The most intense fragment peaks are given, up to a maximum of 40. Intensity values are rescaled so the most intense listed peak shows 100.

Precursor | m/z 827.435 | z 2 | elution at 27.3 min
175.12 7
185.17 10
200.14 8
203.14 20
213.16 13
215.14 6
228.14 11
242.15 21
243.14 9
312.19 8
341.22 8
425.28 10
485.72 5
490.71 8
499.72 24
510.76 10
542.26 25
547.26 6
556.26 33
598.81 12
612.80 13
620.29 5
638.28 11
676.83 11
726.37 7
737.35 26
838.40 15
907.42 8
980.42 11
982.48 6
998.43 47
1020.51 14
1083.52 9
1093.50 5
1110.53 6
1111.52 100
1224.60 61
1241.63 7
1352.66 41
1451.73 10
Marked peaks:
203.14 → y2 +LA
243.14 → b2 +LE
638.28 → b5 +EEH
737.35 → b6 +V
838.40 → b7 +T
998.43 → b8 +C(+57.02)
499.72 → b8^2+
1111.52 → b9 +L
556.26 → b9^2+
1224.60 → b10 +L
612.80 → b10^2+
1352.66 → b11 +Q
676.83 → b11^2+
1451.73 → b12 +V
726.37 → b12^2+
980.42 → b8-H2O
490.71 → b8-H2O^2+
1093.50 → b9-H2O
547.26 → b9-H2O^2+
215.14 → a2
1083.52 → a9
185.17 → internal VL-CO
200.14 → internal QV-CO
213.16 → internal VL
228.14 → internal QV
242.15 → internal LQ
341.22 → internal LQV
Sequences that fit:
1. LEEEHVTC(+57.02)LLQVLA (confidence 99%)
Modified residues: carbamidomethylation on C8; Explained intensity: 82%; Bond coverage: 9 of 13; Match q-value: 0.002; Neutral mass: 1652.855 Da; Order taken from the database: L1-E2, E3-H5, L13-A14

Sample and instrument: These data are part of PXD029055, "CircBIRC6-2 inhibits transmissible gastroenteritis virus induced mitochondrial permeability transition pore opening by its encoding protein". Sample source (organism): Sus scrofa domesticus. Protease for the digest: trypsin. Spectra were acquired by HCD fragmentation; the instrument was Orbitrap Fusion Lumos.